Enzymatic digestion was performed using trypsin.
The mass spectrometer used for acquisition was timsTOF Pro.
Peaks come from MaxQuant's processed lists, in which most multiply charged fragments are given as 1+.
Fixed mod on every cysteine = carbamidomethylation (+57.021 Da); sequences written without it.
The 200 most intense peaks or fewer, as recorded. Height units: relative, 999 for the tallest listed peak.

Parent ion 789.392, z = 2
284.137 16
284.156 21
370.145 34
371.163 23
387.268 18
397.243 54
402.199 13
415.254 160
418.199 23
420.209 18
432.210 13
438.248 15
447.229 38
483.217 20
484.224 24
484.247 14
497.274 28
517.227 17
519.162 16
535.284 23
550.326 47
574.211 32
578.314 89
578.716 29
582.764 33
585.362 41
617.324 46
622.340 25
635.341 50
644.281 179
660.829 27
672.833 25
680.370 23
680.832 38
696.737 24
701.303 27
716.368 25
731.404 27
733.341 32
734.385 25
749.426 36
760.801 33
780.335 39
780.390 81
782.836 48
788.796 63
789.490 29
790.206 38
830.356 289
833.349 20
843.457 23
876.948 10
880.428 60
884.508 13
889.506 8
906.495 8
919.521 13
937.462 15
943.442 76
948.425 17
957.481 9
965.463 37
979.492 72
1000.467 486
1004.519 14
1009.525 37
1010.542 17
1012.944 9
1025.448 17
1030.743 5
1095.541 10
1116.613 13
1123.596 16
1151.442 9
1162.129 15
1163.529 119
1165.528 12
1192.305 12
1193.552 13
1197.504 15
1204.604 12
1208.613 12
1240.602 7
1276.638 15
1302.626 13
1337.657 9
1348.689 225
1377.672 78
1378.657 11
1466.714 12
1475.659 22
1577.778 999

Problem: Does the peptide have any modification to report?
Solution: No modifications to list.

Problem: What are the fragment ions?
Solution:
y2 +QH: 284.137
y3 +S: 371.163
y4 +L: 484.247
y5 +C: 644.281
y6 +W: 830.356
y7 +L: 943.442
y8 +G: 1000.467
y9 +Y: 1163.529
y10 +L: 1276.638
y11 +T: 1377.672
b4: 415.254
b5 +Y: 578.314
b6 +G: 635.341
y11-NH3(2+): 680.832
b3-H2O: 284.156
b4-H2O: 397.243
b6-H2O: 617.324
a5: 550.326
prec-H2O(2+): 780.390
prec: 1577.778

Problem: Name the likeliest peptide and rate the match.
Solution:
- LSTLYGLWCLSQH (99%)

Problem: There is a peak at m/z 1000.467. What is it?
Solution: The ion observed at m/z 1000.467 is y8. It represents the last 8 residues (GLWCLSQH), charge 1+.

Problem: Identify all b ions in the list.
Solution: b4, b5 and b6.

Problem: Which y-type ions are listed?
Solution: y2, y3, y4, y5, y6, y7, y8, y9, y10 and y11.